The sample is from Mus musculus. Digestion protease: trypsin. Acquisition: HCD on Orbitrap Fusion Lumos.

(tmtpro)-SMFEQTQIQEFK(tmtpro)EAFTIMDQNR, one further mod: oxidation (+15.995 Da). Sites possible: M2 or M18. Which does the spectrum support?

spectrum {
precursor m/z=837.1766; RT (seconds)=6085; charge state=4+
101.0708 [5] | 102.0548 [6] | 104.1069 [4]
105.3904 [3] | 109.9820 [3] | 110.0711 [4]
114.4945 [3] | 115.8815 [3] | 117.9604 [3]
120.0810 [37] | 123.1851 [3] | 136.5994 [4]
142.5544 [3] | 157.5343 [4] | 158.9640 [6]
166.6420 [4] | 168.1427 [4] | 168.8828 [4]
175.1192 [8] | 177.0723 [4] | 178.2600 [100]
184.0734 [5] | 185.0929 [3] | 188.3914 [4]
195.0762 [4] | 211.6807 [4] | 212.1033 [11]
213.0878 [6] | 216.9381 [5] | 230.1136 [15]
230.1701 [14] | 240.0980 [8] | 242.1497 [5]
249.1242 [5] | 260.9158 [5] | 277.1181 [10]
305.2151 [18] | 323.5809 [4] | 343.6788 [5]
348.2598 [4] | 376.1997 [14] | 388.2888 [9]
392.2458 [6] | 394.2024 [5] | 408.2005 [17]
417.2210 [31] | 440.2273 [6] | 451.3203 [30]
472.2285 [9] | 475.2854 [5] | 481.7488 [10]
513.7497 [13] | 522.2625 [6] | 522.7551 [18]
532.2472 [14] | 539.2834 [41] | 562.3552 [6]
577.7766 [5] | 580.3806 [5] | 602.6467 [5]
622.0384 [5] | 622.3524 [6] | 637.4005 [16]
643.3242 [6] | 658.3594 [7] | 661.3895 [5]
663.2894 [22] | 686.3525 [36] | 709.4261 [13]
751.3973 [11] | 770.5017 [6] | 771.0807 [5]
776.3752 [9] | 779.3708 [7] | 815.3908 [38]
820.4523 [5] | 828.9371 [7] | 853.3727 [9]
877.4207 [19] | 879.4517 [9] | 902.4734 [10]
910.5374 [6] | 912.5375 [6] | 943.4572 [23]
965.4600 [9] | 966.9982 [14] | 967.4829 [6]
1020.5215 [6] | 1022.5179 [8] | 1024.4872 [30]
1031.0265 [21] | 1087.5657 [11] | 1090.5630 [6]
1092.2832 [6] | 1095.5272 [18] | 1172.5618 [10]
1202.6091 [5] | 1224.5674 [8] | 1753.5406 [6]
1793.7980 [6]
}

Fits M2, not M18: b2 at 539.2834, b3 at 686.3525 and b4 at 815.3908. (tmtpro)-SM(ox)FEQTQIQEFK(tmtpro)EAFTIMDQNR, modified at M2.

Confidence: high
Identified fragments: {"b2": 539.2834, "b4": 815.3908, "Imm-F": 120.0810, "b3": 686.3525, "y3": 417.2210, "y8": 1024.4872, "b5": 943.4572, "y5": 663.2894, "y14(2+)": 1031.0265, "y7": 877.4207, "intact tag": 305.2151, "y9": 1095.5272, "QT internal": 230.1136, "y4": 532.2472, "y13(2+)": 966.9982, "EFK(tmtpro) internal": 709.4261, "QT-H2O internal": 212.1033, "y15(2+)": 1087.5657, "b4-CH4SO": 751.3973, "b7": 1172.5618, "y12(2+)": 902.4734, "FE internal": 277.1181, "y6": 776.3752, "b5-CH4SO": 879.4517, "y10": 1224.5674, "y14-NH3(2+)": 1022.5179, "y1": 175.1192, "a3": 658.3594, "y11(2+)": 828.9371, "Imm-E": 102.0548, "K(tmtpro)E internal": 562.3552, "b1": 392.2458, "b3-CH4SO": 622.3524, "FT internal": 249.1242, "FK(tmtpro) internal": 580.3806, "Imm-Q": 101.0708, "b2-CH4SO": 475.2854, "QI internal": 242.1497}